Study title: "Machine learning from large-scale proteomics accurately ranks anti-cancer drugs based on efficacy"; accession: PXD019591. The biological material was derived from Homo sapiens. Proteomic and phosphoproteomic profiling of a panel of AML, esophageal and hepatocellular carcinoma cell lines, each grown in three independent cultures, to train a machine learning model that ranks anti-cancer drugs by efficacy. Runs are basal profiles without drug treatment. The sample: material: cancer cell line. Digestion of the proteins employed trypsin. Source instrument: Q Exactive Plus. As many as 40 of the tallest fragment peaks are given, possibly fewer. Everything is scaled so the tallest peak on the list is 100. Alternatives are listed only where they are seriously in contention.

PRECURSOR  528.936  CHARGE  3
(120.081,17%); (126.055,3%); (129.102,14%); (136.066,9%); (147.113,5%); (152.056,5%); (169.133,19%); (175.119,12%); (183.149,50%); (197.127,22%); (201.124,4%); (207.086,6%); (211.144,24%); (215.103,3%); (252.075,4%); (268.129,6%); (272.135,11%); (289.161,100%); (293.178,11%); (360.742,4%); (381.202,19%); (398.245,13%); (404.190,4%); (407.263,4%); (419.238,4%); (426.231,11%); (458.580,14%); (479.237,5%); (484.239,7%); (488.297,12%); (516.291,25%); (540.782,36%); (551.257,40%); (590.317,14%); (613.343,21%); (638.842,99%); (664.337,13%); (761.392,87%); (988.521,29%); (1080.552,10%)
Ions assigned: y1 +R at 175.119 | y2 +N at 289.161 | y3 +D at 404.190 | y4 +F at 551.257 | y5 +I at 664.337 | y6 +P at 761.392 | y6²⁺ at 381.202 | b2 +LP at 211.144 | b4 +PV at 407.263 | y2-NH3 at 272.135 | y8-H3PO4²⁺ at 484.239 | y9-H3PO4 at 1080.552 | y9-H3PO4²⁺ at 540.782 | y10-H3PO4²⁺ at 590.317 | y11-H3PO4²⁺ at 638.842 | a2 at 183.149 | int PV-CO at 169.133 | int PV at 197.127 | Imm-F at 120.081
Likeliest peptide: LPPVLS(ph)HPIFDNR (0.99)
Molecular formula: C70H110N19O21P
Backbone bonds with an ion: 8 of 12
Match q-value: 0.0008
From protein: Transcription factor p65 (RELA, Q04206)
Position in protein: 175-187
Organism: Homo sapiens
Precursor neutral mass: 1583.786 Da
Order not shown by the fragments: L1-P2, P3-V4, L5-H7